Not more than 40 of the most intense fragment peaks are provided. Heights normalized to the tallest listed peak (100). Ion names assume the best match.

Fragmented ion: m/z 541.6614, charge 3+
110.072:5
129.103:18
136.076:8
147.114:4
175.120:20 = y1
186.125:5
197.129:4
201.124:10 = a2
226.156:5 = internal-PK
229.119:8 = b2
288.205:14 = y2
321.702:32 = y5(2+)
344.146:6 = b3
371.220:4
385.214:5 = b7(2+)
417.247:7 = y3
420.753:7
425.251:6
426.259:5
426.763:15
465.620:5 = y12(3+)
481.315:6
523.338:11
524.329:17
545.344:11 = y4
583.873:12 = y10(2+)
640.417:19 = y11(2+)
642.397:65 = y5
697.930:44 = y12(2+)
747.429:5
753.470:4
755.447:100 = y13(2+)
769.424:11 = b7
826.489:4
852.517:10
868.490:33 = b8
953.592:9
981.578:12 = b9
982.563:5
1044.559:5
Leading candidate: IDDLGRVVIPKEIR
Confidence: very high, 99%
Monoisotopic mass: 1621.9515 Da
Error: +6.7 ppm
Cleavages seen: 11 of 13
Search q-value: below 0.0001
Protein: Stage V sporulation protein T (DEACI_0532, A0A8S0W1U2)
Residues: 10-23
Order not shown by the fragments: G5-V7

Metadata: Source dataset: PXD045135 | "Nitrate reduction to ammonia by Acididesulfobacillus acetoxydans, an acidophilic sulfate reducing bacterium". Derived from Acididesulfobacillus acetoxydans. Recorded for this sample: strain: DSM 29876; material: cells; medium: anoxic basal medium with glycerol and yeast extract; time: mid-exponential phase; treatment: sulfate as electron acceptor (20 mM sulfate). Protease for the digest: trypsin. The instrument was Orbitrap Exploris 480, and the fragmentation method was HCD.